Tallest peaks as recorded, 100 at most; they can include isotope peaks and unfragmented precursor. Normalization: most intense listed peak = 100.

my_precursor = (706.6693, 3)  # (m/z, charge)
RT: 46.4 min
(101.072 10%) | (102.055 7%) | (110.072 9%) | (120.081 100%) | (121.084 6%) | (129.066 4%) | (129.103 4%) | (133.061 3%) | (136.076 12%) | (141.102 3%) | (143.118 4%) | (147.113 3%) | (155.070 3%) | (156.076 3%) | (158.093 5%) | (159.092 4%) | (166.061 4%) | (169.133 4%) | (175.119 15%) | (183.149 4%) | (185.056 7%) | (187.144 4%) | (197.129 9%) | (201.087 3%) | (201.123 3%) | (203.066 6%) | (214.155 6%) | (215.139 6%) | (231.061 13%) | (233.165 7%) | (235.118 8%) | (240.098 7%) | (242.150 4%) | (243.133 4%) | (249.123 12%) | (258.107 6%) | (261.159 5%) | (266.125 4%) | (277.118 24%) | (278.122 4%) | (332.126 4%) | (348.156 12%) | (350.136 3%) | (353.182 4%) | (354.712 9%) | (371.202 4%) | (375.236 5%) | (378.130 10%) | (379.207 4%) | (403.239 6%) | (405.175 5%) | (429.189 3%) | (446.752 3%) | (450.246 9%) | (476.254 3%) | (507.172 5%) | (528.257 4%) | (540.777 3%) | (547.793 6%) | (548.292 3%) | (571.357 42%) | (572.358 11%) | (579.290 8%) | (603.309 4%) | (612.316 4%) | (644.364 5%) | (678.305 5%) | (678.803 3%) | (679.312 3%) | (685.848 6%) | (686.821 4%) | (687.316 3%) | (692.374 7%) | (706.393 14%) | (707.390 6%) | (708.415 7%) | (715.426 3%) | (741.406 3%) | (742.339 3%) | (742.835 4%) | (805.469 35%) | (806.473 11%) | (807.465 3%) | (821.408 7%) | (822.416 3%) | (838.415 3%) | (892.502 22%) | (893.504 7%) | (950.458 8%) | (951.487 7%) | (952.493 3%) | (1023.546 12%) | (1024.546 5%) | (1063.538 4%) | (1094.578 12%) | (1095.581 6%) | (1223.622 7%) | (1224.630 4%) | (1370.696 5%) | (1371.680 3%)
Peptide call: DDFEQLFEAMSPHPVTVR (confident)
Formula: C94H140N24O30S; Calculated monoisotopic mass: 2116.9888 Da; Precursor mass error: -1.3 ppm; Backbone bonds with an ion: 13 of 17; Measured neutral mass: 2116.986 Da; Order not shown by the fragments: Q5-L6, P14-V15, T16-V17
Peak labels:
- 101.072: immonium Q
- 102.055: immonium E
- 110.072: immonium H
- 120.081: immonium F
- 121.084: immonium F iso1
- 158.093: y1-17
- 169.133: internal PV-28
- 175.119: y1
- 197.129: internal PV
- 201.087: internal EA
- 201.123: internal VT
- 203.066: a2
- 214.155: internal QL-28
- 231.061: b2
- 233.165: internal LF-28
- 235.118: internal PH
- 240.098: internal EQ-18
- 242.150: internal QL
- 249.123: internal FE-28
- 258.107: internal EQ
- 261.159: internal LF
- 277.118: internal FE
- 278.122: internal FE iso1
- 332.126: internal EAM
- 348.156: internal FEA
- 350.136: a3
- 354.712: y6^2
- 375.236: y3
- 378.130: b3
- 403.239: y7^2
- 405.175: internal FEQ
- 446.752: y8^2
- 507.172: b4
- 547.793: y10^2
- 548.292: y10^2 iso1
- 571.357: y5
- 572.358: y5 iso1
- 603.309: y11-18^2
- 612.316: y11^2
- 685.848: y12^2
- 708.415: y6
- 805.469: y7
- 806.473: y7 iso1
- 892.502: y8
- 893.504: y8 iso1
- 1023.546: y9
- 1024.546: y9 iso1
- 1094.578: y10
- 1095.581: y10 iso1
- 1223.622: y11
- 1224.630: y11 iso1
- 1370.696: y12

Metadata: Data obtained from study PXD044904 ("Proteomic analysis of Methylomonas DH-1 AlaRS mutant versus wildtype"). Organism of origin: Methylomonas sp. Conditions of this sample: strain: DH-1; material: cells; medium: nitrate mineral salts medium with 20% methane. Digestion enzyme: trypsin. Measured on Q Exactive Plus (HCD).